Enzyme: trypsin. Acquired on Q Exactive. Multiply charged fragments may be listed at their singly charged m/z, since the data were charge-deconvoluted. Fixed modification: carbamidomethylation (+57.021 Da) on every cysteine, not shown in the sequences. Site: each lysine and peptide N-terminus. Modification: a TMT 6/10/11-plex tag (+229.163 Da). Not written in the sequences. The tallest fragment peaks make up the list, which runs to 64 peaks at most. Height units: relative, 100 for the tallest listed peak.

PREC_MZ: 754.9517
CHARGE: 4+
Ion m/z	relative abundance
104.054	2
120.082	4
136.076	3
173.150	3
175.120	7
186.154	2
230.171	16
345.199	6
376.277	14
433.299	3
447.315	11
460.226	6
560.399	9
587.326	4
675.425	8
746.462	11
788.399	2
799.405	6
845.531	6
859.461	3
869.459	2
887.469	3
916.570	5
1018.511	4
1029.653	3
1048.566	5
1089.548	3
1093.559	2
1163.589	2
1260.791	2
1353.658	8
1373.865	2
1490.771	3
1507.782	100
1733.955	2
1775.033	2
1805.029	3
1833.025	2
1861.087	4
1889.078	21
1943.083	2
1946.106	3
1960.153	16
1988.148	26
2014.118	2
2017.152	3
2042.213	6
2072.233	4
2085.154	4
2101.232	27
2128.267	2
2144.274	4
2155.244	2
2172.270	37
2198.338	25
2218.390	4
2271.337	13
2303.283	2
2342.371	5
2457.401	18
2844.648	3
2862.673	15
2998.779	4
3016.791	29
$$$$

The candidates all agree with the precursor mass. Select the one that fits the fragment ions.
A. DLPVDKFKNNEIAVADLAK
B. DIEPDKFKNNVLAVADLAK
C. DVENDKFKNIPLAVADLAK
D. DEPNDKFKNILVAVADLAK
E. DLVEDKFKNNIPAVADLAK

DIEPDKFKNNVLAVADLAK, labeled B. In terms of matched b and y ions, the counts are 15 for A, 20 for B, 15 for C, 14 for D and 13 for E.

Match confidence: 99%
Explained peaks:
120.082  F immonium
230.171  intact tag
345.199  b1
376.277  y1
447.315  y2
560.399  y3
587.326  b3
675.425  y4
746.462  y5
799.405  b5
845.531  y6
916.570  y7
1029.653  y8
1775.033  b9
1861.087  a10
1889.078  b10
1960.153  a11
1988.148  b11
2101.232  b12
2144.274  a13
2155.244  b13-NH3
2172.270  b13
2218.390  y14
2271.337  b14
2342.371  b15
2457.401  b16
3016.791  precursor